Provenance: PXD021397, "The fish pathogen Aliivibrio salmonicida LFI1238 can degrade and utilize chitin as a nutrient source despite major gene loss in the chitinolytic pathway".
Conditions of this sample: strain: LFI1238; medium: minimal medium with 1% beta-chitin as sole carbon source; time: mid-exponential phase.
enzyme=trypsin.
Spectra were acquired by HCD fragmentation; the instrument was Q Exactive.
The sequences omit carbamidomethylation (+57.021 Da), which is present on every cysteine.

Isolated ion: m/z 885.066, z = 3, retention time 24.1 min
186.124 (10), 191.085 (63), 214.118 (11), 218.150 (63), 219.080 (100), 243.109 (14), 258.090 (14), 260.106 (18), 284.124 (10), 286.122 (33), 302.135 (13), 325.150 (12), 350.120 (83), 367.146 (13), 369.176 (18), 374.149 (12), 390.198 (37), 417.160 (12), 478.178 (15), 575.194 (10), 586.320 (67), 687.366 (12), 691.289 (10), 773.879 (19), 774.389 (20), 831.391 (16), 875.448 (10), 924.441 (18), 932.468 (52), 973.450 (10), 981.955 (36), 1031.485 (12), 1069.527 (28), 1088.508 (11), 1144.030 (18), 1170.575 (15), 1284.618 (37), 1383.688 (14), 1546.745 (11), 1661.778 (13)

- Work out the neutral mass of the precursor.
  From (m/z − 1.00728) × 3 we get 2652.176 Da.

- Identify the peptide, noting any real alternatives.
  M[Oxidation]AMQNVDSVDYVNTHGTSTPVGDAK
Reliability: 0.98
Close rivals: nothing close

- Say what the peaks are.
  186.124	int NV-CO
191.085	a2+
214.118	int NV
218.150	y2+
219.080	b2+
243.109	int QN
260.106	int MQ
284.124	int VDS-H2O
286.122	b3-CH4SO+
302.135	int VDS
350.120	b3+
369.176	int PVGD
374.149	int MQN
390.198	y4+
417.160	int DSVD
478.178	b4+
575.194	b5-NH3+
586.320	y6+
687.366	y7+
691.289	b6+
773.879	y15++
831.391	y16++
875.448	y9+
924.441	y18++
932.468	y10+
973.450	y19-NH3++
981.955	y19++
1031.485	y20++
1069.527	y11+
1088.508	y21++
1144.030	y22-NH3++
1170.575	y12+
1284.618	y13+
1383.688	y14+
1546.745	y15+
1661.778	y16+

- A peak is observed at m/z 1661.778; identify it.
  Assignment for m/z 1661.778: y16+, i.e. the last 16 residues (DYVNTHGTSTPVGDAK), charge 1+.

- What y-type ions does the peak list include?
  y2, y4, y6, y7, y9, y10, y11, y12, y13, y14, y15, y16, y18, y19, y20 and y21.